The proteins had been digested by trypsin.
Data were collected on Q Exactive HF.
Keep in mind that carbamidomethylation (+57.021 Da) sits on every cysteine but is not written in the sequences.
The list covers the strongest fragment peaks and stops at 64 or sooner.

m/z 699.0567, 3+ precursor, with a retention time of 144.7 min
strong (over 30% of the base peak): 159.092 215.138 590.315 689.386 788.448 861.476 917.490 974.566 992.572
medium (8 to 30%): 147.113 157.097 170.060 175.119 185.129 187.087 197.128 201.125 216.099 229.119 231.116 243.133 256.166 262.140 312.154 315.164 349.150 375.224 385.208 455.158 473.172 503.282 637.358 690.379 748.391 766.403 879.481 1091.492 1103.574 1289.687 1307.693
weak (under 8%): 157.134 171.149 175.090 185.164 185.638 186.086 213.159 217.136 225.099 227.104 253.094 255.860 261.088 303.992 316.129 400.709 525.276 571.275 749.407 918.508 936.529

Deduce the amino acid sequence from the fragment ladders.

At charge 3+, a precursor m/z of 699.0567 gives a neutral mass of 2094.148 Da.

y series read C-terminus first; origin at water plus a proton (19.018):
y1 147.113: +128.095 = K
y2 262.140: +115.027 = D
y3 375.224: +113.084 = L/I
y4 503.282: +128.058 = Q
y5 590.315: +87.033 = S
y6 689.386: +99.071 = V
y7 788.448: +99.062 = V
y8 917.490: +129.042 = E
y9 1103.574: +186.084 = W
From the last y ion to the intact peptide (MH+): 991.58 = a gap, not read here

b-ion series, N-terminus onward, starting at 1.007 (a proton):
b2 243.133: +242.126 = possibly E + L/I, or K + N (order not shown)
b? 766.403: +523.270 = a gap, not read here
b? 879.481: +113.078 = L/I
b? 992.572: +113.091 = L/I
b? 1307.693: +315.121 = possibly E + W (order not shown)

That gives [gap 242.126][gap 523.270]LLWEVVSQLDK; these steps do not settle the rest. Mass does not tell L from I, so L stands for either.

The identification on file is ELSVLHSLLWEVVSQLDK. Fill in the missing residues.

242.126 Da is EL, whose residues add up to 242.127.
523.270 Da is SVLHS, whose residues add up to 523.275.
Total: 2094.136 Da calculated, 2094.148 Da from the precursor.

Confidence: very strong, 99%
Matched peaks: y1 at 147.113, imm(W) at 159.092, VL-CO internal at 185.164, LS internal at 201.125, VL internal at 213.159, a2 at 215.138, SQ internal at 216.099, HS internal at 225.099, EV internal at 229.119, b2 at 243.133, y2 at 262.140, b3-H2O at 312.154, VSQ internal at 315.164, WE internal at 316.129, y3 at 375.224, y4 at 503.282, y5 at 590.315, y6 at 689.386, b7-H2O at 748.391, b7 at 766.403, y7 at 788.448, b8-H2O at 861.476, b8 at 879.481, y8 at 917.490, y16-NH3^2+ at 918.508, b9-H2O at 974.566, b9 at 992.572, y9 at 1103.574, b11-H2O at 1289.687, b11 at 1307.693